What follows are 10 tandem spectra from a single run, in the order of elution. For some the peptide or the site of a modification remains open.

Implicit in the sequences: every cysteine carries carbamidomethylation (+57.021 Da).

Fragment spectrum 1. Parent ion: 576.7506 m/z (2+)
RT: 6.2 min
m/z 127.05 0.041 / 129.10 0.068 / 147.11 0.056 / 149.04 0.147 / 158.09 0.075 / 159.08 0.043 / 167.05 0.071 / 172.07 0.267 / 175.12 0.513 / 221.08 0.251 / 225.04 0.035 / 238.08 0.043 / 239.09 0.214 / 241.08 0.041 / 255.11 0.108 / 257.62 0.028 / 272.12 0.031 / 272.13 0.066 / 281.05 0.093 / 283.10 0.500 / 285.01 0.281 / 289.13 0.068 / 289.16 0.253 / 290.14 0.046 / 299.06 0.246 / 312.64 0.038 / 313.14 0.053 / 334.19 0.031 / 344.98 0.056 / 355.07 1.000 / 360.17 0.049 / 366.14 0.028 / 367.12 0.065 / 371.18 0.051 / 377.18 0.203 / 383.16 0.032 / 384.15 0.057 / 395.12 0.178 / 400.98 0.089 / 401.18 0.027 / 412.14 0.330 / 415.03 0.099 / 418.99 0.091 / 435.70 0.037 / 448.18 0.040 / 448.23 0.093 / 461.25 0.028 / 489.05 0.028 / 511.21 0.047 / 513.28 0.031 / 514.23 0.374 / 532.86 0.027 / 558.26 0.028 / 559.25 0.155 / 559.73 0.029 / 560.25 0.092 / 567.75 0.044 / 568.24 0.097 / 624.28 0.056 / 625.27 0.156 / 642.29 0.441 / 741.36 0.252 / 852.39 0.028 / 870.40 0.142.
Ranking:
1. D[Dehydrated]GQEVQHSDR, 85%
Organism: Mus musculus
Explained peaks: y1 175.12, b3 283.10, y5 642.29, y4 514.23, b4 412.14, y6 741.36, y3 377.18, b4-NH3 395.12, y5-NH3 625.27, y7 870.40, a3 255.11, parent-NH3++ 568.24, y1-NH3 158.09, y2-H2O 272.13, a4 384.15, y5-H2O 624.28, y5-NH3++ 313.14, y6++ 371.18, b5 511.21, y2 290.14, parent-H2O++ 567.75, a2 127.05, y5-H2O++ 312.64, y7++ 435.70, y7-H2O 852.39

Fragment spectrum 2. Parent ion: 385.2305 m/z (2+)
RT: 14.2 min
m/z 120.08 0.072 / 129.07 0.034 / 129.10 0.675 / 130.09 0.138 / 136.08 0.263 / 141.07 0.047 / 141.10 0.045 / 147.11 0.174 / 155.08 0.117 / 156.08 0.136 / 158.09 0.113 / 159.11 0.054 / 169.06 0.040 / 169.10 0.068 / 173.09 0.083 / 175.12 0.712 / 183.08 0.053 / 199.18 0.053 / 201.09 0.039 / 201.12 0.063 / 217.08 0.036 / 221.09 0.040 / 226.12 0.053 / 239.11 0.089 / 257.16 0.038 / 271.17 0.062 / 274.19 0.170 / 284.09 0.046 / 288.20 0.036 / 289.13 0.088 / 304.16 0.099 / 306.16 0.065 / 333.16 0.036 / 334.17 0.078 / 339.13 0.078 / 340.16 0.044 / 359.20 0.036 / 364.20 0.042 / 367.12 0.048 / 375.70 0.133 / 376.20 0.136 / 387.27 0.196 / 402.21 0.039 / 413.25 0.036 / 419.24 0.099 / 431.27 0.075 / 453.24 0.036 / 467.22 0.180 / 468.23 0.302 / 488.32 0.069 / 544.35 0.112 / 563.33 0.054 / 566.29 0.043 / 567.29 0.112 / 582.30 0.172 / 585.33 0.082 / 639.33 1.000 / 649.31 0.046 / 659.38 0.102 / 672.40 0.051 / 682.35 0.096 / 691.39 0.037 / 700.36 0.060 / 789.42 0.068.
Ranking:
1. PQNLAVK, 55%
Explained peaks: y1-H2O 129.10, y1 147.11, y1-NH3 130.09, b2 226.12, y6 672.40, b3 340.16, b4 453.24

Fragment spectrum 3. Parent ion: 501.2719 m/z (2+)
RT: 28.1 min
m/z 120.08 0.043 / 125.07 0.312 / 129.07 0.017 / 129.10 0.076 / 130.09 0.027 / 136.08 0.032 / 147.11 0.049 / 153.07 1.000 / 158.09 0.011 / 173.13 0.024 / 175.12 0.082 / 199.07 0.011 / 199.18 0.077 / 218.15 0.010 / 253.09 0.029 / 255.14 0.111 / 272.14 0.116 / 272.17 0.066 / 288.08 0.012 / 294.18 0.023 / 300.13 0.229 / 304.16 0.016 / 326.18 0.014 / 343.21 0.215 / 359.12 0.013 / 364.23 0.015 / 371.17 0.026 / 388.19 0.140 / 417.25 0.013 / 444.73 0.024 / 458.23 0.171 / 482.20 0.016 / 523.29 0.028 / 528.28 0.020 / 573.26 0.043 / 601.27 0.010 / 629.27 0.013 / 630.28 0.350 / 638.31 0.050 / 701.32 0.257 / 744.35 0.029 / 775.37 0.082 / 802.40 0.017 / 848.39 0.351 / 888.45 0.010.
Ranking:
1. IIHDTQFK, 90%
Organism: Mus musculus
Explained peaks: y6++ 388.19, y6 775.37, a2 199.18, y1-H2O 129.10, y5 638.31, y1 147.11, F immonium 120.08, y4 523.29, y1-NH3 130.09, y7++ 444.73, y2 294.18, b3 364.23, y7 888.45

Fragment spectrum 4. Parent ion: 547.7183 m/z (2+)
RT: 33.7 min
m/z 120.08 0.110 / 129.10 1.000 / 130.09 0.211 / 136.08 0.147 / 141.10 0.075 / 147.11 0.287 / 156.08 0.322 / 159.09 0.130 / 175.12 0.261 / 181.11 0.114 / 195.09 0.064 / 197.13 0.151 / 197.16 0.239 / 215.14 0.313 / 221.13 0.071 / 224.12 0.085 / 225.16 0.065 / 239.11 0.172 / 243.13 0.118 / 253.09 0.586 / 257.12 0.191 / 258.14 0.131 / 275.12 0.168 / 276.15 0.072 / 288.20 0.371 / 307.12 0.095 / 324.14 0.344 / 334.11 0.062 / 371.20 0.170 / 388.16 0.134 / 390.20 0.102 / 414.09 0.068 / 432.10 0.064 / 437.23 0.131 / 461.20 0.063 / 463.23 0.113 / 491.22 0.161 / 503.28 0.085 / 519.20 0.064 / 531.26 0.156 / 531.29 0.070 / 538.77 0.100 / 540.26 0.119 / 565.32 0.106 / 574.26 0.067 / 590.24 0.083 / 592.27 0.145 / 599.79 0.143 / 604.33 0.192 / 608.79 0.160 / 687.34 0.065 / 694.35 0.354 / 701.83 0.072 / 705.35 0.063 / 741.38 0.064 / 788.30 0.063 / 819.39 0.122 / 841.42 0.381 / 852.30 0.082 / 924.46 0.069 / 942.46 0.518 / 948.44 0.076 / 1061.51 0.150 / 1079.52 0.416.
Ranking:
1. IEDM[Oxidation]AMMTH, 45%
2. LEDM[Oxidation]AMMTH, 45%
Leucine and isoleucine cannot be told apart here.
Explained peaks (top candidate): y1 156.08, a2 215.14, y2 257.12, y2-H2O 239.11, y3 388.16, b2 243.13, y5 590.24, y7 852.30, y4 519.20, y7-CH4SO 788.30

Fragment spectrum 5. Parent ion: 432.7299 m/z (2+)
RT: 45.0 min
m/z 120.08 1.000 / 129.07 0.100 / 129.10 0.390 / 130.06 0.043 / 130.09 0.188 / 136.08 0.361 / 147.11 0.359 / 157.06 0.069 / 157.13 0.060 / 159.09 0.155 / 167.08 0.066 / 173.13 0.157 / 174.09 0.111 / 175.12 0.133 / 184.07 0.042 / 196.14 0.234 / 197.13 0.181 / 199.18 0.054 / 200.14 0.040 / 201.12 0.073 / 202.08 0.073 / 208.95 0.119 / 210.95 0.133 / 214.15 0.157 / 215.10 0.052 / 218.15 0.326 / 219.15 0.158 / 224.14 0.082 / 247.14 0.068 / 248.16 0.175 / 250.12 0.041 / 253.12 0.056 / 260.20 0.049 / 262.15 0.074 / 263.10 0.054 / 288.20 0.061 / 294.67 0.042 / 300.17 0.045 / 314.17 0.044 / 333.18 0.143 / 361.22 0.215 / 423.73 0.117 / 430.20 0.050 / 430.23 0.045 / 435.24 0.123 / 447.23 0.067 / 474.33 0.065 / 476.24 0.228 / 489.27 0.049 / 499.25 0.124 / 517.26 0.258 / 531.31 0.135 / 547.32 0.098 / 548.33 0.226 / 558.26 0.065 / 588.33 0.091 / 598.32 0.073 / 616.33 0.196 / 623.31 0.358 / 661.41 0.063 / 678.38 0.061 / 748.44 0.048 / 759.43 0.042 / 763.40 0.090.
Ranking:
1. QIFDVSR, 99%
Organism: Mus musculus
Explained peaks: F immonium 120.08, y5 623.31, y4 476.24, y3 361.22, a2 214.15, y1 175.12, parent-H2O++ 423.73, b2-H2O 224.14, y2 262.15

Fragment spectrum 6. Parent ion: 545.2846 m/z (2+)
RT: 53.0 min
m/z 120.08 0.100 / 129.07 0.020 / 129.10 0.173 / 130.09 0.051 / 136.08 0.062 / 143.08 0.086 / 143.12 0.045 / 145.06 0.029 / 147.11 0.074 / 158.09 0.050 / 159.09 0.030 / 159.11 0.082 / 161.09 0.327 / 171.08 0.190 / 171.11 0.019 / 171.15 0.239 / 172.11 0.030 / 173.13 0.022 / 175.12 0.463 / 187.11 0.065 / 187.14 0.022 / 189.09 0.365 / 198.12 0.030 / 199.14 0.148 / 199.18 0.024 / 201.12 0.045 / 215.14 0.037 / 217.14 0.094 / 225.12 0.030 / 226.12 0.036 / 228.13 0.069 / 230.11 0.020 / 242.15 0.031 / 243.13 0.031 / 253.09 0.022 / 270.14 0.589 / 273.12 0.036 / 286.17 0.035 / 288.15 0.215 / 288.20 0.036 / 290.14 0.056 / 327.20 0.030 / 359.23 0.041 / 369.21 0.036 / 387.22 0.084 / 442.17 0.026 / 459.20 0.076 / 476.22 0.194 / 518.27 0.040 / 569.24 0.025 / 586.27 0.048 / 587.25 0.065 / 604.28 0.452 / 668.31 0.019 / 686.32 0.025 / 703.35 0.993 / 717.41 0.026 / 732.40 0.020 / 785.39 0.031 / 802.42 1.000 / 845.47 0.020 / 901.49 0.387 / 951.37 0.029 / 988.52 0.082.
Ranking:
1. TSVVVQWDR, 99%
Organism: Mus musculus
Explained peaks: y6 802.42, y5 703.35, b3-H2O 270.14, y1 175.12, y4 604.28, y7 901.49, b2 189.09, a2 161.09, internal-VV-CO 171.15, b3 288.15, y3 476.22, b2-H2O 171.08, internal-VV 199.14, b4 387.22, y8 988.52, internal-SV-CO 159.11, y3-NH3 459.20, internal-VQ 228.13, y4-NH3 587.25, internal-SV 187.11, y2 290.14, y1-NH3 158.09, y4-H2O 586.27, a4 359.23, b4-H2O 369.21, y2-NH3 273.12, internal-SVV 286.17, y6-NH3 785.39, W immonium 159.09, internal-VVQ 327.20, y5-NH3 686.32

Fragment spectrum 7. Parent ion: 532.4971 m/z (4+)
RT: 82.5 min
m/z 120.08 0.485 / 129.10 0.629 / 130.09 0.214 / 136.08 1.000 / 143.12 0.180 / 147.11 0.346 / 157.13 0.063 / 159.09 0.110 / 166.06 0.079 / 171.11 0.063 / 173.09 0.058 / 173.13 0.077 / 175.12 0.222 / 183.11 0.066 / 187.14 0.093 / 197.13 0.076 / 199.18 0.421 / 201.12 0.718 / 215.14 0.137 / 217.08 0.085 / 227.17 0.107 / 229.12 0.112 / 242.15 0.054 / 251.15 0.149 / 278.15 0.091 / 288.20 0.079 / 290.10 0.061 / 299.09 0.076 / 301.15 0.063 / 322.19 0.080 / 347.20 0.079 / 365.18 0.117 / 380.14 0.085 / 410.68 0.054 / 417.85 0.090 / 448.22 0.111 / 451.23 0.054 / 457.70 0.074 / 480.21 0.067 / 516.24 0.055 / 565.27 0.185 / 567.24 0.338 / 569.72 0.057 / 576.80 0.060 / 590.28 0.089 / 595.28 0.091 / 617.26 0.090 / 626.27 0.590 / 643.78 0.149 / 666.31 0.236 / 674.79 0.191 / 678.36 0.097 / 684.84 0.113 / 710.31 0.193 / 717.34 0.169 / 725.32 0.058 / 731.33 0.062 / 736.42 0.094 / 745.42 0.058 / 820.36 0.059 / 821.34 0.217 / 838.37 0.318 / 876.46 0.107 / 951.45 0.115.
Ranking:
1. IHAENLYGISDPLVSDSMK plus a calcium ion in place of two protons (+37.947 Da), site not determined, 90%
Organism: Mus musculus
Explained peaks: Y immonium 136.08, internal-IS 201.12, y1-H2O 129.10, b11++ 626.27, y1 147.11, y5 567.24, y6 666.31, y1-NH3 130.09, b12++ 674.79, b5 565.27, internal-GI-CO 143.12, b2 251.15, y12++ 643.78, y3 365.18, internal-NLYG 448.22, b6 678.36, y2 278.15, b11-H2O++ 617.26, b3 322.19, internal-IS-CO 173.13, y4 480.21, internal-IS-H2O 183.11, internal-GI 171.11, b13++ 731.33, internal-SDS 290.10, y13++ 725.32, b4 451.23

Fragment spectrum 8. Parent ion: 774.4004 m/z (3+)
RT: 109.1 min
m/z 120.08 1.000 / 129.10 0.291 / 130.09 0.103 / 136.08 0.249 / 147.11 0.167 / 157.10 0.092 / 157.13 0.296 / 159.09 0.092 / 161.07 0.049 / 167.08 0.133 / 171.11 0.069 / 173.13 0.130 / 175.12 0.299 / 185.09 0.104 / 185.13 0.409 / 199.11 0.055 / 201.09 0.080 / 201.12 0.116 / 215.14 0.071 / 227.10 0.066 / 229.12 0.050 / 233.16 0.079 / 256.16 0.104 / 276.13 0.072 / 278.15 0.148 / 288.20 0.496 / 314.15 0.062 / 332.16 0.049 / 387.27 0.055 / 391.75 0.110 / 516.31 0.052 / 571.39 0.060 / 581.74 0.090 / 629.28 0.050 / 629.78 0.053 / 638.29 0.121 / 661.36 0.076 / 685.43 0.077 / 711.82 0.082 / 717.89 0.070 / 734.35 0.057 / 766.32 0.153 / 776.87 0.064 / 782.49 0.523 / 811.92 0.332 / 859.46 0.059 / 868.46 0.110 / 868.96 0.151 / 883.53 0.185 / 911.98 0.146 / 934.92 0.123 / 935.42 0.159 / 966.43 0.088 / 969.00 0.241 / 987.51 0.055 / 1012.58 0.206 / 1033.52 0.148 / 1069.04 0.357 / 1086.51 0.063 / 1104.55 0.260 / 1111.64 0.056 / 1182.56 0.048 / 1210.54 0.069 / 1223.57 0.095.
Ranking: unassigned

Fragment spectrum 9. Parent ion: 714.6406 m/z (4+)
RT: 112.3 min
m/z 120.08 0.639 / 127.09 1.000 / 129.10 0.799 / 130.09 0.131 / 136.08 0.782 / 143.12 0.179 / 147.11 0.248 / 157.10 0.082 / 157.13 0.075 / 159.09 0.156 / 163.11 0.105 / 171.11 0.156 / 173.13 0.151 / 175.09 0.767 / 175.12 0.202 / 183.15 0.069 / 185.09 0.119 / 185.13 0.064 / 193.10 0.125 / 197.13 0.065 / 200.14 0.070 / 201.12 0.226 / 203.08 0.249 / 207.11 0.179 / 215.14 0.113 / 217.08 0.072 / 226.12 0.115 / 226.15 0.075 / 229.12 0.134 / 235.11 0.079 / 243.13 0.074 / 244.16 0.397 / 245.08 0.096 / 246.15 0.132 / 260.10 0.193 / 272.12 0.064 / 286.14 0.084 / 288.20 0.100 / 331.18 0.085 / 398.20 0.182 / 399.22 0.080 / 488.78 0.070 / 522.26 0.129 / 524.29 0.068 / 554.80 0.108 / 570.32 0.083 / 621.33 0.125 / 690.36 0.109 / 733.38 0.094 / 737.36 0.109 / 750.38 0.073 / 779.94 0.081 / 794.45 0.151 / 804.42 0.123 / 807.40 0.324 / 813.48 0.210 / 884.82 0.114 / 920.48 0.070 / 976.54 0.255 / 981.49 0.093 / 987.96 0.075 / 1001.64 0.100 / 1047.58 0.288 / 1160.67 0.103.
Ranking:
1. AMGVDPQQKVELGIDLLAYGAKAELPK picked at isotope +1, 90%
Organism: Mus musculus
Explained peaks: y1-H2O 129.10, Y immonium 136.08, a2 175.09, y2 244.16, y10 1047.58, y9 976.54, b2 203.08, y1 147.11, y8 813.48, b3 260.10, y22+++ 794.45, y1-NH3 130.09, y25+++ 884.82, y11 1160.67, internal-GID 286.14, y15++ 779.94, internal-VELG 399.22, y2-H2O 226.15, y9++ 488.78, y10++ 524.29, internal-GVD 272.12

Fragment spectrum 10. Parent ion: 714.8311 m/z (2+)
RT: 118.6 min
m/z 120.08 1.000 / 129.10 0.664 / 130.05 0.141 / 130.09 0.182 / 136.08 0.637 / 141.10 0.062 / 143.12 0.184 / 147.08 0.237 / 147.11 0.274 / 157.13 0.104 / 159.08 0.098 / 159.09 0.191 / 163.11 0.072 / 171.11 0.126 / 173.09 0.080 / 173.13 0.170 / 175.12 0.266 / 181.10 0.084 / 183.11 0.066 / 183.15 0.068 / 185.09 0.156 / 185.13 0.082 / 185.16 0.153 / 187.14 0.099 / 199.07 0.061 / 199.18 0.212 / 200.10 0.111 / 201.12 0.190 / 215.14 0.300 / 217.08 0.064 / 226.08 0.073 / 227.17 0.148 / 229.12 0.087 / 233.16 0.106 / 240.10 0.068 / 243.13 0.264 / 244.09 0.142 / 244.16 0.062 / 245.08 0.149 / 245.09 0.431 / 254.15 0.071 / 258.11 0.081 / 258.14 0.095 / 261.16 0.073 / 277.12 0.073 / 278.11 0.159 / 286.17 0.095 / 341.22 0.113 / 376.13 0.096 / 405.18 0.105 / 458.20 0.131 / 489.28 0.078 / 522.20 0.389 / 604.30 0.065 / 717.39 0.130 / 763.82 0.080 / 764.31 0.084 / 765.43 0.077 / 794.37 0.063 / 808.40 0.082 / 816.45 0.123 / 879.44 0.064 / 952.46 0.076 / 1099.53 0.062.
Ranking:
1. IEFEQFLPM[Oxidation]MQ, 60%
2. IEFEQFLP[Oxidation]MMQ, 35%
The peaks do not settle the modification site.
Organism: Mus musculus
Explained peaks (top candidate): F immonium 120.08, y4 522.20, a2 215.14, b2 243.13, y1 147.08, y2 278.11, y1-NH3 130.05, y4-CH4SO 458.20, internal-FEQ 405.18, internal-PM[Oxidation]M 376.13, b6 794.37

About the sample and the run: Sample organism: Mus musculus. Sample details: strain: C57BL/6J; material: quadriceps muscle; extract: multiplexed kinase inhibitor bead enrichment. Proteolytic enzyme: trypsin. MS instrument: Q Exactive HF | fragmentation: HCD.